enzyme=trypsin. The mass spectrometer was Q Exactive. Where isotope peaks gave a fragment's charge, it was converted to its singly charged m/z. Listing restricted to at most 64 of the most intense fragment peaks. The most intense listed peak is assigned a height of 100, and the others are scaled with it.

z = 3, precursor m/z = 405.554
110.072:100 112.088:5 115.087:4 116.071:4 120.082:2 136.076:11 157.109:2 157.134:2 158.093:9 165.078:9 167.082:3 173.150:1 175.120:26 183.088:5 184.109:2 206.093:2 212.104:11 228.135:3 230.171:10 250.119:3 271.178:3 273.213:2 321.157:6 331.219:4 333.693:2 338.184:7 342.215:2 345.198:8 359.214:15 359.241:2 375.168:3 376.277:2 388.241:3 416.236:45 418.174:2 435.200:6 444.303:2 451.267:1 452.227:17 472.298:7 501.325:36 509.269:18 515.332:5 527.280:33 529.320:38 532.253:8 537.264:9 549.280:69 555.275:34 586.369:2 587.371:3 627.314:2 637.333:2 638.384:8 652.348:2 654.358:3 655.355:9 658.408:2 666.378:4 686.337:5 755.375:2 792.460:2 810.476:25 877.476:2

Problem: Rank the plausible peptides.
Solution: [TMT6plex]-EGIHPNYR (prob. 99%)

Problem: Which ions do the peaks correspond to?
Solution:
110.072 imm(H)
112.088 imm(R-NH3)
136.076 imm(Y)
157.109 y1-H2O
158.093 y1-NH3
175.120 y1
184.109 int. PN-CO
212.104 int. PN
230.171 cleaved tag
321.157 y2-NH3
331.219 a1
333.693 b4++
338.184 y2
359.214 b1
375.168 int. PNY
388.241 a2
416.236 b2
435.200 y3-NH3
452.227 y3
501.325 a3
529.320 b3
532.253 y4-NH3
549.280 y4
638.384 a4
666.378 b4
686.337 y5
877.476 b6